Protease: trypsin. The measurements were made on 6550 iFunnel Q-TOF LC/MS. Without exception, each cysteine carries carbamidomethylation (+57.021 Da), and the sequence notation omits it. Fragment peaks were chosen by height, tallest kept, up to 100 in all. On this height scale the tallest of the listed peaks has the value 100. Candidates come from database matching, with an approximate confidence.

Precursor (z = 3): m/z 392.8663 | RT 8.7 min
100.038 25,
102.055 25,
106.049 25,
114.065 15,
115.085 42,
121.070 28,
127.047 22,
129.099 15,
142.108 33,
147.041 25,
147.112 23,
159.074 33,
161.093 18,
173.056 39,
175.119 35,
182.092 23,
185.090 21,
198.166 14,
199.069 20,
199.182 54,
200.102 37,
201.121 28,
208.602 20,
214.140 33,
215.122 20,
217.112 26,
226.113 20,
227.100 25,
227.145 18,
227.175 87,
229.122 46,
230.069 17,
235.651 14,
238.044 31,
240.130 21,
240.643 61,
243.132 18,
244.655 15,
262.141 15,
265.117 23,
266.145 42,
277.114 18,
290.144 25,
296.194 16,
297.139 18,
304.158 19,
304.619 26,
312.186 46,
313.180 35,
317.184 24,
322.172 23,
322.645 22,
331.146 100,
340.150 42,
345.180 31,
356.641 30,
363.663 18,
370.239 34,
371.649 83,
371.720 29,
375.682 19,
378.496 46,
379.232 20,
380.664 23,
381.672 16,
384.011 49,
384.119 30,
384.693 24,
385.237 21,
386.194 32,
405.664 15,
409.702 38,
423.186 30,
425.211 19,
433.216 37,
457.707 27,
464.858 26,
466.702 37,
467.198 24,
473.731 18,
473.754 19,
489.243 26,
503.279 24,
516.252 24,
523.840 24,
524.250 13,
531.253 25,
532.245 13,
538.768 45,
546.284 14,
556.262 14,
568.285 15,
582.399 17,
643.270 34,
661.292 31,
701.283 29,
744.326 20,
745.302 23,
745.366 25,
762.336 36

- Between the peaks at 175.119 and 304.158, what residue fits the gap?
  Difference 129.039, in line with glutamate (E) (residue mass 129.043).

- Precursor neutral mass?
  Applying (m/z − 1.00728) × 3 yields 1175.577 Da.

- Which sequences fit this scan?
  IISTTN(deam)GGQER
Reliability: 95%

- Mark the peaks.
  175.12 y1; 304.16 y2; 489.24 y4; 661.29 y6; 331.15 y6++; 762.34 y7; 381.67 y7++; 532.25 y10++; 227.18 b2; 745.37 b8; 265.12 y5-NH3++; 643.27 y6-H2O; 744.33 y7-H2O; 745.30 y7-NH3; 423.19 y8-H2O++; 466.70 y9-H2O++; 467.20 y9-NH3++; 296.19 b3-H2O; 199.18 a2; 102.06 E immonium